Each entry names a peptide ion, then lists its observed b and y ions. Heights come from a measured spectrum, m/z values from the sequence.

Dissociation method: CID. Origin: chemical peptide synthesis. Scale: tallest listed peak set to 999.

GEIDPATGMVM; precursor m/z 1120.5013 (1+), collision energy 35
971.45 (999) "b10"
872.38 (470) "b9"
706.33 (340) "y7"
684.32 (130) "b7"
741.34 (90) "b8"
821.35 (60) "y8"
583.27 (40) "b6"
538.24 (30) "y5"
934.44 (20) "y9"

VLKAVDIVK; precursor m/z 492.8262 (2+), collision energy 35
386.75 (999) "y7^2+"
644.40 (659) "y6"
772.49 (599) "y7"
443.29 (370) "y8^2+"
626.39 (300) "b6"
359.27 (250) "y3"
573.36 (190) "y5"
474.29 (120) "y4"
213.16 (110) "b2"
341.25 (110) "b3"
412.29 (110) "b4"
838.54 (100) "b8"
739.47 (60) "b7"
147.11 (40) "y1"
246.18 (30) "y2"
511.36 (30) "b5"
885.58 (30) "y8"
322.70 (20) "y6^2+"

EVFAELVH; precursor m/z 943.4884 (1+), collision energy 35
689.35 (999) "b6"
788.42 (759) "b7"
576.27 (150) "b5"
715.38 (130) "y6"
368.23 (60) "y3"
447.22 (60) "b4"
814.45 (50) "y7"
497.27 (40) "y4"
568.31 (40) "y5"

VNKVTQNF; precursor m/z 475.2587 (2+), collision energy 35
670.39 (999) "b6"
736.40 (999) "y6"
441.28 (904) "b4"
509.24 (904) "y4"
280.13 (809) "y2"
392.72 (714) "b7^2+"
542.33 (714) "b5"
408.19 (666) "y3"
608.30 (666) "y5"
784.43 (619) "b7"
166.09 (523) "y1"
342.21 (523) "b3"
214.12 (428) "b2"
850.44 (380) "y7"
425.72 (95) "y7^2+"

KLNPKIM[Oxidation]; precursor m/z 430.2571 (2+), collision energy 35
618.33 (999) "y5"
504.29 (799) "y4"
731.41 (779) "y6"
407.23 (190) "y3"
581.38 (160) "b5"
166.05 (130) "y1"
279.14 (130) "y2"
242.19 (120) "b2"
356.23 (120) "b3"
694.46 (110) "b6"
347.73 (80) "b6^2+"
453.28 (80) "b4"
252.65 (20) "y4^2+"
309.67 (20) "y5^2+"
366.21 (20) "y6^2+"
227.14 (10) "b4^2+"

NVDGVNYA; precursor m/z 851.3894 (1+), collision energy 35
762.34 (999) "b7"
485.24 (250) "b5"
599.28 (180) "b6"
638.28 (180) "y6"
386.17 (80) "b4"
523.25 (30) "y5"
367.16 (20) "y3"
466.23 (20) "y4"
737.35 (20) "y7"

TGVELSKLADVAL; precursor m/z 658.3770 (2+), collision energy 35
592.83 (999) "b12^2+"
557.31 (410) "b11^2+"
899.52 (360) "b9"
1113.61 (350) "b11"
1014.55 (150) "b10"
579.34 (140) "y11^2+"
601.36 (140) "y6"
816.48 (140) "y8"
500.27 (130) "b5"
302.21 (120) "y3"
417.23 (120) "y4"
587.30 (120) "b6"
507.78 (110) "b10^2+"
828.48 (90) "b8"
203.14 (70) "y2"
715.40 (70) "b7"
729.45 (70) "y7"
929.57 (70) "y9"
387.19 (60) "b4"
607.85 (60) "y12^2+"
1058.61 (60) "y10"
488.27 (50) "y5"
258.14 (30) "b3"
1184.65 (30) "b12"
529.81 (20) "y10^2+"
465.29 (10) "y9^2+"

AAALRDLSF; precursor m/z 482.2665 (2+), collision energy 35
711.41 (999) "b7"
798.45 (919) "b8"
253.12 (689) "y2"
411.23 (509) "y7^2+"
166.09 (500) "y1"
821.45 (420) "y7"
637.33 (260) "y5"
399.73 (240) "b8^2+"
750.41 (190) "y6"
214.12 (120) "b3"
299.67 (80) "b6^2+"
327.20 (70) "b4"
446.75 (70) "y8^2+"
143.08 (50) "b2"
598.33 (50) "b6"
356.21 (20) "b7^2+"
366.20 (10) "y3"
892.49 (10) "y8"

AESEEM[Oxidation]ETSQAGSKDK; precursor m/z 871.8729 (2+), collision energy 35
771.83 (999) "y14^2+"
921.46 (340) "y9"
820.42 (300) "y8"
605.33 (250) "y6"
1050.51 (240) "y10"
534.29 (220) "y5"
822.28 (210) "b7"
1197.54 (210) "y11"
663.80 (120) "y12^2+"
728.32 (120) "y13^2+"
836.35 (100) "y15^2+"
1209.46 (100) "b11"
1326.58 (100) "y12"
477.27 (80) "y4"
733.38 (80) "y7"
798.82 (70) "b15^2+"
923.33 (70) "b8"
546.20 (60) "b5"
1138.42 (60) "b10"
1596.63 (60) "b15"
599.27 (50) "y11^2+"
741.31 (50) "b14^2+"
390.23 (40) "y3"
693.24 (40) "b6"
262.14 (30) "y2"
417.16 (30) "b4"
1455.63 (20) "y13"
1481.61 (20) "b14"
1542.66 (20) "y14"
410.71 (10) "y8^2+"
1266.48 (10) "b12"

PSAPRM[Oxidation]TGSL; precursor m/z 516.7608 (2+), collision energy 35
777.39 (999) "y7"
848.43 (509) "y8"
451.21 (420) "b9^2+"
424.72 (360) "y8^2+"
935.46 (290) "y9"
256.13 (200) "b3"
185.09 (180) "b2"
389.20 (150) "y7^2+"
814.39 (140) "b8"
468.23 (90) "y9^2+"
219.13 (70) "y2"
509.28 (70) "b5"
901.42 (70) "b9"
379.19 (60) "b7^2+"
407.70 (50) "b8^2+"
757.37 (50) "b7"
656.32 (30) "b6"
680.34 (30) "y6"
377.20 (20) "y4"
276.16 (10) "y3"
328.66 (10) "b6^2+"
353.18 (10) "b4"

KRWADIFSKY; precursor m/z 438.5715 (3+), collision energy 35
544.28 (999) "y4"
566.82 (717) "b9^2+"
657.36 (551) "y5"
397.21 (423) "y3"
385.72 (384) "b6^2+"
182.08 (295) "y1"
310.18 (141) "y2"
502.77 (141) "b8^2+"
515.26 (141) "y8^2+"
593.31 (141) "y9^2+"
459.25 (128) "b7^2+"
542.32 (102) "b4"
917.50 (102) "b7"
285.20 (90) "b2"
770.43 (77) "b6"
1004.53 (64) "b8"
271.66 (51) "b4^2+"
772.39 (51) "y6"
199.11 (26) "y3^2+"
471.28 (26) "b3"

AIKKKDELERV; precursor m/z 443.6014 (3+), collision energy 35
572.84 (999) "y9^2+"
508.79 (428) "y8^2+"
407.25 (190) "b7^2+"
516.31 (190) "y4"
684.44 (190) "b6"
157.12 (166) "b3^2+"
645.36 (166) "y5"
342.72 (143) "b6^2+"
629.38 (143) "y10^2+"
285.21 (119) "b5^2+"
403.23 (119) "y3"
760.38 (95) "y6"
185.13 (71) "b2"
888.48 (71) "y7"
274.19 (48) "y2"
463.79 (48) "b8^2+"
528.31 (48) "b9^2+"
569.41 (48) "b5"
313.22 (24) "b3"
380.70 (24) "y6^2+"

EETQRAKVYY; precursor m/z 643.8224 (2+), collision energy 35
942.50 (999) "b8"
345.14 (759) "y2"
843.43 (699) "b7"
471.75 (689) "b8^2+"
553.29 (609) "b9^2+"
514.78 (380) "y8^2+"
579.30 (190) "y9^2+"
715.34 (160) "b6"
1028.55 (100) "y8"
799.45 (90) "y6"
572.31 (80) "y4"
444.21 (70) "y3"
259.09 (40) "b2"
927.50 (40) "y7"
422.22 (30) "b7^2+"
464.26 (30) "y7^2+"
488.20 (30) "b4"
1105.56 (20) "b9"
360.14 (10) "b3"

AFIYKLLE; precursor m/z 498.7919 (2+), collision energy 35
778.47 (999) "y6"
665.39 (599) "y5"
219.11 (370) "b2"
849.52 (280) "b7"
332.20 (210) "b3"
389.74 (200) "y6^2+"
463.27 (90) "y7^2+"
736.44 (60) "b6"
425.27 (50) "b7^2+"
148.06 (30) "y1"
261.14 (30) "y2"
333.20 (30) "y5^2+"
623.36 (30) "b5"
374.23 (20) "y3"
925.54 (10) "y7"